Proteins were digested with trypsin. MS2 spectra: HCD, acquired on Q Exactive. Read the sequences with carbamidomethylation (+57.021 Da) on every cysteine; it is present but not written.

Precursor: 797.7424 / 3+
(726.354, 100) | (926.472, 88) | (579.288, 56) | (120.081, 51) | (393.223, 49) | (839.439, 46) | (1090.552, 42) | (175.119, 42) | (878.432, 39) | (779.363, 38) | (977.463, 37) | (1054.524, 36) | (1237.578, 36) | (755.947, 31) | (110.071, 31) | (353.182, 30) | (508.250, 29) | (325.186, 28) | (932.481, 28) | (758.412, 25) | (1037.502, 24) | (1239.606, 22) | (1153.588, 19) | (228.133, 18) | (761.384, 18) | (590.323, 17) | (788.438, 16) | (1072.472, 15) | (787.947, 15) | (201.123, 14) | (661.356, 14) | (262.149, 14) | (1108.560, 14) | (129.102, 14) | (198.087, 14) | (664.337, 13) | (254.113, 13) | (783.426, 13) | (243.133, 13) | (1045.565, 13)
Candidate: VNGVSALHSELMVQSLFADFAR (prob. 0.90)
PTMs: none
Elemental formula: C106H167N29O32S
Precursor error: +0.0 ppm
Intensity explained: 67%
Bond coverage: 10 of 21
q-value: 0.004
Neutral mass: 2390.205 Da
Residues whose order the peaks leave open: V1-A6, L7-M12, F20-A21
Assigned peaks: 726.354 y(6), 926.472 y(8), 579.288 y(5), 120.081 immonium F, 393.223 y(3), 839.439 y(7), 1090.552 b(11)-NH3, 175.119 y(1), 977.463 b(10)-NH3, 1054.524 y(9), 110.071 immonium H, 353.182 b(4)-NH3, 508.250 y(4), 932.481 y(16) 2+, 1037.502 y(9)-NH3, 1153.588 y(10), 228.133 int. VQ, 761.384 b(8)-NH3, 201.123 int. SL, 254.113 b(3)-NH3, 243.133 int. EL